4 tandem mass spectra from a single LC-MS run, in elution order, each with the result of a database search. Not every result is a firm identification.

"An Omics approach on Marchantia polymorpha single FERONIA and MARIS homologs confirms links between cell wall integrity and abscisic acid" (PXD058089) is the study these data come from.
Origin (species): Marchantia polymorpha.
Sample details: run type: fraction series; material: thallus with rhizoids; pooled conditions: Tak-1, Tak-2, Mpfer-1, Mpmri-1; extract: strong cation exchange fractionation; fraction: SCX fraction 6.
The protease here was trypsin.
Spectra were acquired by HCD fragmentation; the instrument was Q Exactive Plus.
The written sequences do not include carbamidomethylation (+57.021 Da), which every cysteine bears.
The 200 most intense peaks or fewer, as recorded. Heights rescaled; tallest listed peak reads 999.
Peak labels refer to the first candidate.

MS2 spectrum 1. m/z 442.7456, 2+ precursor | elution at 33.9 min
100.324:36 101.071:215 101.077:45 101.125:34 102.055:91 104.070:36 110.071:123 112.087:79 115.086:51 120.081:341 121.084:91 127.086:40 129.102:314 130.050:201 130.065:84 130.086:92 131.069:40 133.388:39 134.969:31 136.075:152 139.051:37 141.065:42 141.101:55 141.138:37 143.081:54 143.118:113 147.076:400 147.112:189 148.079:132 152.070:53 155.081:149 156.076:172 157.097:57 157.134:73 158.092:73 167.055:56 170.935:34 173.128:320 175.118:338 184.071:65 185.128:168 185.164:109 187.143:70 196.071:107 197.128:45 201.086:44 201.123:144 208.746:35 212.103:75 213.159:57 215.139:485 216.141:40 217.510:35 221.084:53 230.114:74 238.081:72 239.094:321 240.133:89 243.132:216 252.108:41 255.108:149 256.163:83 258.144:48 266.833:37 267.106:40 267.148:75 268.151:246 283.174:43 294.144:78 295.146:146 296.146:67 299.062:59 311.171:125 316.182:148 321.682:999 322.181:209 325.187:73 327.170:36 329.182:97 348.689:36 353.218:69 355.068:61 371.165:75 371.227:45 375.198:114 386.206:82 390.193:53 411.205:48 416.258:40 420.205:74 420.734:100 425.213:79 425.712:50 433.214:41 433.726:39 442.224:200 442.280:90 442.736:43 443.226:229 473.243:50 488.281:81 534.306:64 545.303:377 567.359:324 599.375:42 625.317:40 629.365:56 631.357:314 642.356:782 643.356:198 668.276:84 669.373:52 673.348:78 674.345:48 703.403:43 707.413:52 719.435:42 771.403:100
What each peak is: 175.118: y1, 375.198: y3, 488.281: y4, 545.303: y5, 642.356: y6, 321.682: y6++, 771.403: y7, 386.206: y7++, 243.132: b2, 158.092: y1-NH3, 215.139: a2, 102.055: E immonium, 112.087: R-NH3 immonium, 216.141: a2 13C, 322.181: y6++ 13C, 643.356: y6 13C
Sequence: LEPGLAER, probability 90%
Modified residues: none; Precursor error: +0.4 ppm; Explained intensity: 30%; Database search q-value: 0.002; Organism: Marchantia polymorpha

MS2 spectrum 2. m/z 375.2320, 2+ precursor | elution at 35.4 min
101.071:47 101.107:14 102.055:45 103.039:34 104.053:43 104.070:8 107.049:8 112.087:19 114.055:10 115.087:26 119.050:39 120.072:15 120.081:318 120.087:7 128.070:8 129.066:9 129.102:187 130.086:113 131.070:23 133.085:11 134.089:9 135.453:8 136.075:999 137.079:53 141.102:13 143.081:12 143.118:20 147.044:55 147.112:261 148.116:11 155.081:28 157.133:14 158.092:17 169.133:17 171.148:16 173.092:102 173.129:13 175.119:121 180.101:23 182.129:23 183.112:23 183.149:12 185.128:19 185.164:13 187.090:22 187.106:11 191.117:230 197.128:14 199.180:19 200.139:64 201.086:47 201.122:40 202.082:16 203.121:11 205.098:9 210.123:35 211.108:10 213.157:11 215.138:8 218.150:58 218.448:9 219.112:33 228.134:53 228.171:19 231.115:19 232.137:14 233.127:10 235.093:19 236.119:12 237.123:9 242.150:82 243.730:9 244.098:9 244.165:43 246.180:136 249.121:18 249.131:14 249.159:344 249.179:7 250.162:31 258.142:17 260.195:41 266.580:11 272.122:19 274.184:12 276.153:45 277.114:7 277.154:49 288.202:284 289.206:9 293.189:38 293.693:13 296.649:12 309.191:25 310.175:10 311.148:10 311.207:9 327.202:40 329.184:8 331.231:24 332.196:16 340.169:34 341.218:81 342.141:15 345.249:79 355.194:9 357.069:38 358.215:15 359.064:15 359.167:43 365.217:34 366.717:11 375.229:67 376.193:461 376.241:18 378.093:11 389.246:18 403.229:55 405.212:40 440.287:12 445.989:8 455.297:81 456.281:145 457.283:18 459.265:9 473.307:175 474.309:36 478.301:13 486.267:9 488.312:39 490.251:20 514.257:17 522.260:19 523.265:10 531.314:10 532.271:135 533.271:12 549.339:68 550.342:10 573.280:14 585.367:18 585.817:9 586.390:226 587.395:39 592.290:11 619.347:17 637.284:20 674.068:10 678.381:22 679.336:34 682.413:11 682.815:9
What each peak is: no ion series assigned
Sequence: unidentified

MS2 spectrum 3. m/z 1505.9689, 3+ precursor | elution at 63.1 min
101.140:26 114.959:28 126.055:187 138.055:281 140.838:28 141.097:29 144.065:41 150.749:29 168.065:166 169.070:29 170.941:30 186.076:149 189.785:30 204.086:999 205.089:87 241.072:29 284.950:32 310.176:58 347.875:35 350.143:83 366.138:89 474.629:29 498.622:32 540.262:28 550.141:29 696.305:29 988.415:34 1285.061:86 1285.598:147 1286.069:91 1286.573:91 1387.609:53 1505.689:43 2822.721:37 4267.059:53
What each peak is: no ion series assigned
Sequence: no confident match

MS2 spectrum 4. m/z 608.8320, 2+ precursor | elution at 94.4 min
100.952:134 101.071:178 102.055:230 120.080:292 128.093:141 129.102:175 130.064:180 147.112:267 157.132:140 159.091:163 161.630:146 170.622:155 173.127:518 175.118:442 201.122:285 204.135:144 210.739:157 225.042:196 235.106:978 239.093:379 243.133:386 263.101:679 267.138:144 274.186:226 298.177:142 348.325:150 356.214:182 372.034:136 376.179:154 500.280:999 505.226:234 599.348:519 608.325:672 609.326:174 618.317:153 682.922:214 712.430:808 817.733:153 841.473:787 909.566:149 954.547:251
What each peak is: no ion series assigned
Sequence: unknown